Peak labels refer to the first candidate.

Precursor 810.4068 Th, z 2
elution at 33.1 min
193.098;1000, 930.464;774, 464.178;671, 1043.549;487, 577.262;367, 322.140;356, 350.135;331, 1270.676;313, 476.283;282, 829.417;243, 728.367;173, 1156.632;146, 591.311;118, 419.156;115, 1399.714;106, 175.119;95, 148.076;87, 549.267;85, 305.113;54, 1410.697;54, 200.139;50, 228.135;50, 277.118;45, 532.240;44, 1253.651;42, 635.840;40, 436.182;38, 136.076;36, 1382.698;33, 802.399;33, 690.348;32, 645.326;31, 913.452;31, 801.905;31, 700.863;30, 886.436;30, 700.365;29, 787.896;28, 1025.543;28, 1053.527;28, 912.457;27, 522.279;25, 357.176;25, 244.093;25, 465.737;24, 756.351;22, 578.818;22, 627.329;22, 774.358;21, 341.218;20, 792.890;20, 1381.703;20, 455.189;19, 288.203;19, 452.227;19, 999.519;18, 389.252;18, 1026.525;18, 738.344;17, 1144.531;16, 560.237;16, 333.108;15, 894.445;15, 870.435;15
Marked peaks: 175.119 = y1, 288.203 = y2, 389.252 = y3, 476.283 = y4, 591.311 = y5, 728.367 = y6, 829.417 = y7, 930.464 = y8, 465.737 = y8++, 1043.549 = y9, 522.279 = y9++, 1156.632 = y10, 578.818 = y10++, 1270.676 = y11, 635.840 = y11++, 1399.714 = y12, 700.365 = y12++, 350.135 = b2, 464.178 = b3, 577.262 = b4, 690.348 = b5, 1144.531 = b9, 912.457 = y8-H2O, 1025.543 = y9-H2O, 1026.525 = y9-NH3, 1253.651 = y11-NH3, 627.329 = y11-NH3++, 1381.703 = y12-H2O, 1382.698 = y12-NH3, 560.237 = b4-NH3, 193.098 = a1, 322.140 = a2, 436.182 = a3, 549.267 = a4, 200.139 = internal NL-CO, 228.135 = internal NL, 244.093 = internal EN, 341.218 = internal NLI, 357.176 = internal ENL, 455.189 = internal TTHD, 136.076 = imm(Y), 700.863 = y12++ isotope
Suggested sequence: [Carbamidomethyl]-YENLITTHDSTIR
Conf.: fair
Neutral mass: 1618.799 Da

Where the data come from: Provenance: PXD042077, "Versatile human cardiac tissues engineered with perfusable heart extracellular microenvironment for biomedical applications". Sample from Sus scrofa domesticus. Sample conditions: material: decellularized heart extracellular matrix hydrogel. Digestion of the proteins employed trypsin. Recorded with HCD fragmentation (instrument: Q Exactive HF).